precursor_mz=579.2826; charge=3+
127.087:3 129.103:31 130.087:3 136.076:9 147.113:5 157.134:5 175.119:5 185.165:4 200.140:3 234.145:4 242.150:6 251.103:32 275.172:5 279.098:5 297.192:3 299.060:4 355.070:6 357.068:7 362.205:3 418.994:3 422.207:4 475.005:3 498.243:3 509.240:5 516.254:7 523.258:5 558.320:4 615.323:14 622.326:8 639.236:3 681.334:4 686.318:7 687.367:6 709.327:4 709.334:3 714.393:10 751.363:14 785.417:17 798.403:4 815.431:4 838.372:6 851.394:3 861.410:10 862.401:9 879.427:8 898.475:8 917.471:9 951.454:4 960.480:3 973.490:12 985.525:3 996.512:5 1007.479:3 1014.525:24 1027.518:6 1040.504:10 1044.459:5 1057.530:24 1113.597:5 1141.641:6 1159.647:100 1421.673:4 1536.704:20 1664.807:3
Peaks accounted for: 129.103 y1-H2O | 1536.704 y14 | 136.076 imm(Y) | 898.475 y8 | 686.318 y6 | 838.372 b8 | 1027.518 y9 | 147.113 y1 | 523.258 y5 | 1421.673 y13 | 951.454 b9 | 234.145 y2 | 709.327 b7 | 422.207 y4 | 681.334 a7 | 1664.807 y15 | 200.140 b2 | 130.087 y1-NH3
Best match: AKDAEGHELVYTGMSK
Conf.: firm
Alternatives: none close
Elemental formula: C74H118N20O26S
Calculated mass: 1734.8247 Da
Precursor mass error: +0.7 ppm
Share of listed intensity explained: 23%

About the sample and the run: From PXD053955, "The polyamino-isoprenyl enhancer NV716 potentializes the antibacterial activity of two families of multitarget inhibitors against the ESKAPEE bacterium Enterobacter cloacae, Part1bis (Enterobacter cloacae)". Species: Enterobacter cloacae. Conditions of this sample: strain: ATCC 23355; material: cell lysate; extract: streptavidin enrichment of click-labelled proteins. Protein cleavage by trypsin. Tandem mass spectra were obtained on Q Exactive Plus. The peak lists were processed by MaxQuant, which moves fragments of known charge to their 1+ m/z.